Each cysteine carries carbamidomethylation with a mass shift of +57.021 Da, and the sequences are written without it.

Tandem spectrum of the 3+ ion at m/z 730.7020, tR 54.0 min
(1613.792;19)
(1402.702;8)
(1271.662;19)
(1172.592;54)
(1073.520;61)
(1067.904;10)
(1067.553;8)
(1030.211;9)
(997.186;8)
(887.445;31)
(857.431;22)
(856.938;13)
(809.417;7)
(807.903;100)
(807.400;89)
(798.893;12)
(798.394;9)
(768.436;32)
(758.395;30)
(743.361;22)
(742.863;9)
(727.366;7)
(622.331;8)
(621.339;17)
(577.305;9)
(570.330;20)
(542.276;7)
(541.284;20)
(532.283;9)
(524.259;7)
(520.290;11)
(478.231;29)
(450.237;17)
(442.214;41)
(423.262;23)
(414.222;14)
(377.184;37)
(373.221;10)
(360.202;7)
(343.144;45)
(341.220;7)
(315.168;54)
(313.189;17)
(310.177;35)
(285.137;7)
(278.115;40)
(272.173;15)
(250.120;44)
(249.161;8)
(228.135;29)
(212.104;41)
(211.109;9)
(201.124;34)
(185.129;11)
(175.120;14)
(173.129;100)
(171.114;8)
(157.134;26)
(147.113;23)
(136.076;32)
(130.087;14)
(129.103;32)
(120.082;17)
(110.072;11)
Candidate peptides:
- SINYVPNMVVWEHTFTPR, very high
PTMs: none
Chemical formula: C101H148N26O27S
Theoretical neutral mass: 2189.0728 Da
Matched intensity: 73%
Bond coverage: 15 of 17
Protein: Nck-associated protein 1 (NCKAP1, Q9Y2A7)
Residues: 688-705
Order taken from the database: S1-I2, P6-N7
Peak identities:
(1613.792;19) (y13)
(1402.702;8) (y11)
(1271.662;19) (y10)
(1172.592;54) (y9)
(1073.520;61) (y8)
(1067.904;10) (unassigned)
(1067.553;8) (unassigned)
(1030.211;9) (unassigned)
(997.186;8) (unassigned)
(887.445;31) (y7)
(857.431;22) (unassigned)
(856.938;13) (y14++)
(809.417;7) (unassigned)
(807.903;100) (y13++ iso1)
(807.400;89) (y13++)
(798.893;12) (y13-NH3++)
(798.394;9) (y13-H2O++)
(768.436;32) (unassigned)
(758.395;30) (y6)
(743.361;22) (unassigned)
(742.863;9) (unassigned)
(727.366;7) (internal PNMVVW)
(622.331;8) (unassigned)
(621.339;17) (y5)
(577.305;9) (b5)
(570.330;20) (unassigned)
(542.276;7) (unassigned)
(541.284;20) (internal PNMVV)
(532.283;9) (unassigned)
(524.259;7) (unassigned)
(520.290;11) (y4)
(478.231;29) (b4)
(450.237;17) (a4)
(442.214;41) (internal VPNM)
(423.262;23) (unassigned)
(414.222;14) (unassigned)
(377.184;37) (internal NYV)
(373.221;10) (y3)
(360.202;7) (unassigned)
(343.144;45) (internal PNM)
(341.220;7) (unassigned)
(315.168;54) (b3)
(313.189;17) (unassigned)
(310.177;35) (unassigned)
(285.137;7) (unassigned)
(278.115;40) (internal NY)
(272.173;15) (y2)
(250.120;44) (internal NY-CO)
(249.161;8) (unassigned)
(228.135;29) (internal IN)
(212.104;41) (internal PN)
(211.109;9) (unassigned)
(201.124;34) (b2)
(185.129;11) (unassigned)
(175.120;14) (y1)
(173.129;100) (a2)
(171.114;8) (unassigned)
(157.134;26) (unassigned)
(147.113;23) (unassigned)
(136.076;32) (immonium Y)
(130.087;14) (unassigned)
(129.103;32) (unassigned)
(120.082;17) (immonium F)
(110.072;11) (immonium H)

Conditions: Source organism: Homo sapiens. Note that fragmentation was by HCD.